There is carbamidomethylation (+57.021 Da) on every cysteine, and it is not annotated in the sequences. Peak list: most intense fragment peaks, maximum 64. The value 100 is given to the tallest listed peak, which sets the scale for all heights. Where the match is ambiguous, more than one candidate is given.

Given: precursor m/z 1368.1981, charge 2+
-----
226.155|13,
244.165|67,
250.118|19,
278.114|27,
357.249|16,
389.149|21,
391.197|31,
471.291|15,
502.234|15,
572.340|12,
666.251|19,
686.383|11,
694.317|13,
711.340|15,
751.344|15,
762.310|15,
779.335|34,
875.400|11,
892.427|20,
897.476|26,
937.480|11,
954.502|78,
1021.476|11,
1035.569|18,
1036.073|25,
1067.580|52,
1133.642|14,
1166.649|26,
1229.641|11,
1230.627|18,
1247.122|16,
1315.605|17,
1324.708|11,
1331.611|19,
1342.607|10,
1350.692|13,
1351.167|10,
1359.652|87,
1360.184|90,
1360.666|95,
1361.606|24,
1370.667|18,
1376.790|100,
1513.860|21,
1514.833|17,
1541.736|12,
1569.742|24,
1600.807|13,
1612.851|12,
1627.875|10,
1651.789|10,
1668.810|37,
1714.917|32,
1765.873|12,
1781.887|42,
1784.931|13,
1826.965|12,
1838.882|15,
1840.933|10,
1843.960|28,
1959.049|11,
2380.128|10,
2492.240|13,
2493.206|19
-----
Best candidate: NYLCDLIESNHPIVLGPNNTNLPK
Conf.: almost certain, 99%
Formula: C120H191N33O38S
Precursor mass error: +2.5 ppm
Bonds covered: 18 of 23
Protein match: Importin-5 (IPO5, O00410)
Protein positions: 1014-1037
Species: Homo sapiens
Neutral mass: 2734.382 Da
Stretches of unproven order: N1-Y2, C4-D5, P12-I13, P17-N18, P23-K24
Ion assignments: 226.16 y2-H2O; 244.17 y2; 250.12 a2; 278.11 b2; 357.25 y3; 389.15 internal LCD; 391.20 b3; 471.29 y4; 502.23 internal LCDL; 572.34 y5; 666.25 b5; 686.38 y6; 751.34 a6; 762.31 b6-NH3; 779.34 b6; 875.40 b7-NH3; 892.43 b7; 897.48 y8; 937.48 y9-NH3; 954.50 y9; 1021.48 b8; 1035.57 y19(2+); 1036.07 y19(2+) 13C; 1067.58 y10; 1166.65 y11; 1229.64 y22(2+); 1376.79 y13; 1513.86 y14; 1541.74 a13; 1569.74 b13; 1627.88 y15; 1651.79 b14-NH3; 1668.81 b14; 1714.92 y16; 1781.89 b15; 1843.96 y17; 2492.24 b22

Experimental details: Organism of origin: Homo sapiens. The sample: strain: NB4; material: cells; medium: RPMI-1640; method: label-free nanoLC-MS/MS, Q Exactive, Top10 HCD. Precursor fragmentation: HCD.